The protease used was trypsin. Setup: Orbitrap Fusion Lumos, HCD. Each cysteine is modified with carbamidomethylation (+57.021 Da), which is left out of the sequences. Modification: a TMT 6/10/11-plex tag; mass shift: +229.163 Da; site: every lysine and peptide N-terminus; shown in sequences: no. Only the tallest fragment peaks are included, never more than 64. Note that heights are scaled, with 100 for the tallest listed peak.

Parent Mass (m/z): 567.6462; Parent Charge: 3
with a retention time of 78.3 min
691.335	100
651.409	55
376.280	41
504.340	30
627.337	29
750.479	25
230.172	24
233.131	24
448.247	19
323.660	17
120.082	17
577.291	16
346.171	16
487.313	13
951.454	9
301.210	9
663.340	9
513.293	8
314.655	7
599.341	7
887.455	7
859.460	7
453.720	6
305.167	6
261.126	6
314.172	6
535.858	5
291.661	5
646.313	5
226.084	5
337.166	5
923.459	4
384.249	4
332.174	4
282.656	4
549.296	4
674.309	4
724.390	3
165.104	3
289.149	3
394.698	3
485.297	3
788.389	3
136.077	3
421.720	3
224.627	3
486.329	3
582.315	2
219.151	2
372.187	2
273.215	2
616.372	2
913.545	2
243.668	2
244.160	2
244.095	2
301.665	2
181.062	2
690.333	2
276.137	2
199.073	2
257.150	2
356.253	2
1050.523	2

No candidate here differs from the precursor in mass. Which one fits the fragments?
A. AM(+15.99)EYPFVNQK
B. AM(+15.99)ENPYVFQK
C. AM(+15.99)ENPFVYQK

Answer B: AM(+15.99)ENPYVFQK.

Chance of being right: 99%
Ion assignments: 120.082 (imm(F)), 136.077 (imm(Y)), 226.084 (int(EN-H2O)), 230.172 (tag ion), 233.131 (int(PY-CO)), 244.095 (int(EN)), 244.160 (y2-NH3++), 261.126 (int(PY)), 273.215 (a1+), 276.137 (int(FQ)), 301.210 (b1+), 376.280 (y1+), 384.249 (b2-CH4SO+), 448.247 (b2+), 486.329 (y2-H2O+), 487.313 (y2-NH3+), 504.340 (y2+), 513.293 (b3-CH4SO+), 549.296 (a3+), 577.291 (b3+), 627.337 (b4-CH4SO+), 651.409 (y3+), 663.340 (a4+), 674.309 (b4-NH3+), 691.335 (b4+), 724.390 (b5-CH4SO+), 750.479 (y4+), 788.389 (b5+), 887.455 (b6-CH4SO+), 913.545 (y5+), 923.459 (a6+), 951.454 (b6+), 1050.523 (b7+)